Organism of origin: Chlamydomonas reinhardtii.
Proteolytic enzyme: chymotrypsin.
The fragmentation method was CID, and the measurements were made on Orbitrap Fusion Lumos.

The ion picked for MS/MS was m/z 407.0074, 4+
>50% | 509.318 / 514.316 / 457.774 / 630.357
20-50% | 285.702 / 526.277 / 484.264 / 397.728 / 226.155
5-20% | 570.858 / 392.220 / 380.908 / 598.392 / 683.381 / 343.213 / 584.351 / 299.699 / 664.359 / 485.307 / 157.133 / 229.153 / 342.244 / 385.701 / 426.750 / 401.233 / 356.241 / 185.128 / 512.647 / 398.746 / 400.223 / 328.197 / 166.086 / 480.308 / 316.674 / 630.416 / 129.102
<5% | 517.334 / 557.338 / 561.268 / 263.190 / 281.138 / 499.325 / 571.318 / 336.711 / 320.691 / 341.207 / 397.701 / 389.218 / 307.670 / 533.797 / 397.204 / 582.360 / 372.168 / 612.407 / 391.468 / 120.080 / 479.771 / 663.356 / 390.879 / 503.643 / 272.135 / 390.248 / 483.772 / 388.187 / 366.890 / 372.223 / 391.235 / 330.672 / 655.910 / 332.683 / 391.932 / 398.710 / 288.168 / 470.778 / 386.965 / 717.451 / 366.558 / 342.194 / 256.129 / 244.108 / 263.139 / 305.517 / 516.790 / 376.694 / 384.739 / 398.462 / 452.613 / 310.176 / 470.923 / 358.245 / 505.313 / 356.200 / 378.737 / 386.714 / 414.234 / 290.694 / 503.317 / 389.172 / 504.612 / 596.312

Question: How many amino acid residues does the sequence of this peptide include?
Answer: Peptide length = 14 residues.

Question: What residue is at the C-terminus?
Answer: The residue is leucine or isoleucine (L/I).

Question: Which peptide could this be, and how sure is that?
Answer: {"VSKGILLLEKRQQL": "confident, 99%"}

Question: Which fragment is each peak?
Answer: 290.694 [b6-H2O++], 299.699 [b6++], 305.517 [y7+++], 328.197 [y5-NH3++], 336.711 [y5++], 343.213 [y8+++], 356.241 [b7++], 372.223 [b4], 380.908 [y9+++], 401.233 [y6++], 457.774 [y7++], 480.308 [y12+++], 485.307 [b5], 505.313 [y8-H2O++], 509.318 [y13+++], 514.316 [y8++], 570.858 [y9++], 598.392 [b6], 655.910 [y11++]

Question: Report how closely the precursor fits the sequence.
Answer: Calculation gives m/z 407.0082, hence an error of -1.9 ppm.